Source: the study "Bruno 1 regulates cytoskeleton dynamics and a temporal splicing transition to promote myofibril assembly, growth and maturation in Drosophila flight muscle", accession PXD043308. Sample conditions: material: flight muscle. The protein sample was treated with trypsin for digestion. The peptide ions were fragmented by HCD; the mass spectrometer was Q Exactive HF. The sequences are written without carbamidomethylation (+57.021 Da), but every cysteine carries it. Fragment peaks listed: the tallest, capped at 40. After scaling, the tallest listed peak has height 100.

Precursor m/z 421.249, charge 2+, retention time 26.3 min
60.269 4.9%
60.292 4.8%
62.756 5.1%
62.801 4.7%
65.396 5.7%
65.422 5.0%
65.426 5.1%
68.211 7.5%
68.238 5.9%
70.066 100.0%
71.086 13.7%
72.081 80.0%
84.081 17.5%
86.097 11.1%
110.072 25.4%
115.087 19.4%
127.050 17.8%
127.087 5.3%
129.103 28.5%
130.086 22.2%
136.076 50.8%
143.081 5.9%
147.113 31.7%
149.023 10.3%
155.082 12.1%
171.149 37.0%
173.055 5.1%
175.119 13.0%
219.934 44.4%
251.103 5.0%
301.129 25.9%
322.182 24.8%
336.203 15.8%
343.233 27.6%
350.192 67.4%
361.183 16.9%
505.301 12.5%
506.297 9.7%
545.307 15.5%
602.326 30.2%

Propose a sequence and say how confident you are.
VVHYPVK (secure, 98%)

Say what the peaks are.
70.066 -> imm P, 72.081 -> imm V, 136.076 -> imm Y, 171.149 -> a2, 147.113 -> y1, 129.103 -> y1-18, 343.233 -> y3, 301.129 -> int HY, 110.072 -> imm H, 322.182 -> y5^2+, 130.086 -> y1-17, 84.081 -> imm K-17, 336.203 -> b3, 506.297 -> y4

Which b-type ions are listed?
b3.

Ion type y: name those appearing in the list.
y1, y3, y4 and y5.

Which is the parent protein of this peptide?
RH73259p (Vajk1, Q9V3G8), residues 212 to 218.

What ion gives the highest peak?
The annotation at m/z 70.066 is imm P, which stands for the immonium ion of proline.